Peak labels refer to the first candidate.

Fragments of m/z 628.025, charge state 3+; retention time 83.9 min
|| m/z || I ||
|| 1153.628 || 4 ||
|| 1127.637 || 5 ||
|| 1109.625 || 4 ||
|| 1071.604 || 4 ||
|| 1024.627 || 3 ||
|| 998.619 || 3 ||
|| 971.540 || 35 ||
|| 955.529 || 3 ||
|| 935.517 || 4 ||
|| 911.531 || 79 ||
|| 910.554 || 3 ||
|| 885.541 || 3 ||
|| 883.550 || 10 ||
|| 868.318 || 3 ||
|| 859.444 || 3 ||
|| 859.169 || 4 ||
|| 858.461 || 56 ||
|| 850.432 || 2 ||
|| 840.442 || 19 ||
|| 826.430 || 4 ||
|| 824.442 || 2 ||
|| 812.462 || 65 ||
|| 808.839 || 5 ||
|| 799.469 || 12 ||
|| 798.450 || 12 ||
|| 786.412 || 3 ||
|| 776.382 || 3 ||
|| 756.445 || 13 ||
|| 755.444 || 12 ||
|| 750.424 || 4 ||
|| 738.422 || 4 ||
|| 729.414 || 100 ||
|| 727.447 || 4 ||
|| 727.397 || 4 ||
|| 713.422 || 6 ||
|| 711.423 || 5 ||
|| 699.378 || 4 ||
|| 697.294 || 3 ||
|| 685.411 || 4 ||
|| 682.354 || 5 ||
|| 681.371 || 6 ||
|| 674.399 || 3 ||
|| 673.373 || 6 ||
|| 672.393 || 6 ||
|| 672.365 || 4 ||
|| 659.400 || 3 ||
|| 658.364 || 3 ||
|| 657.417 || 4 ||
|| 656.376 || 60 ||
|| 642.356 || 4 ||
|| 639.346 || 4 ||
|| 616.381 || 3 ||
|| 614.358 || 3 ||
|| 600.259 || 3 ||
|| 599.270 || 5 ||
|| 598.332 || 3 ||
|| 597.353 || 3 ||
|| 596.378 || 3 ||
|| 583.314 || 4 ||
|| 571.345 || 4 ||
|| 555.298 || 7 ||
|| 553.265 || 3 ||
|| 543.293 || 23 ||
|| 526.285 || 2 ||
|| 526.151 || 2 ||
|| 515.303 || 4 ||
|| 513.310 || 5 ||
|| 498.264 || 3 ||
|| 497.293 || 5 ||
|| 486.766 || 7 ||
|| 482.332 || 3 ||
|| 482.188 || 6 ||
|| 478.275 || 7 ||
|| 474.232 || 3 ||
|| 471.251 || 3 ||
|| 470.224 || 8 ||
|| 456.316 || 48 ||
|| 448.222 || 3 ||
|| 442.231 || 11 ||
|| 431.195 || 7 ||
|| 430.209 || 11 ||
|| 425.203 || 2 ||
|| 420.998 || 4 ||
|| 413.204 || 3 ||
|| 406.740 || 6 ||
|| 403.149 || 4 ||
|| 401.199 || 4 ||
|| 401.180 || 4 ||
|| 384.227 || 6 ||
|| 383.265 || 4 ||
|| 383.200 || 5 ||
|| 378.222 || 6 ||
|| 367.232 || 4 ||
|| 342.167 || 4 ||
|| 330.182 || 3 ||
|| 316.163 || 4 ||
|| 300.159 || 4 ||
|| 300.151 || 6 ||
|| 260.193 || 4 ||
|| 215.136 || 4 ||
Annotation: 260.193 -> y2; 456.316 -> y4; 571.345 -> y5; 672.393 -> y6; 729.414 -> y7; 858.461 -> y8; 971.540 -> y9; 1127.637 -> y11; 543.293 -> b5; 656.376 -> b6; 755.444 -> b7; 812.462 -> b8; 911.531 -> b9; 1024.627 -> b10; 840.442 -> y8-H2O; 1109.625 -> y11-H2O; 639.346 -> b6-NH3; 738.422 -> b7-NH3; 727.447 -> a7; 316.163 -> PAF internal; 384.227 -> NIVG internal; 403.149 -> EGTD internal; 413.204 -> TDPV internal; 430.209 -> PAFN internal; 642.356 -> PAFNIV internal
Peptide call: LPAFNIVGVLEGTDPVLK
Reliability: near certain, 99%
Alternatives: none close
Formula: C88H144N20O25
Monoisotopic mass: 1881.0612 Da
Explained intensity: 63%
Bonds covered: 11 of 17
Taxon: Flavobacterium johnsoniae
Residues whose order the peaks leave open: L1-N5, P15-V16, L17-K18

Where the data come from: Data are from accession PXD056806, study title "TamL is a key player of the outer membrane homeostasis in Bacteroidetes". The sample is from Flavobacterium johnsoniae. Digestion protease: trypsin. The spectra were recorded on timsTOF Pro.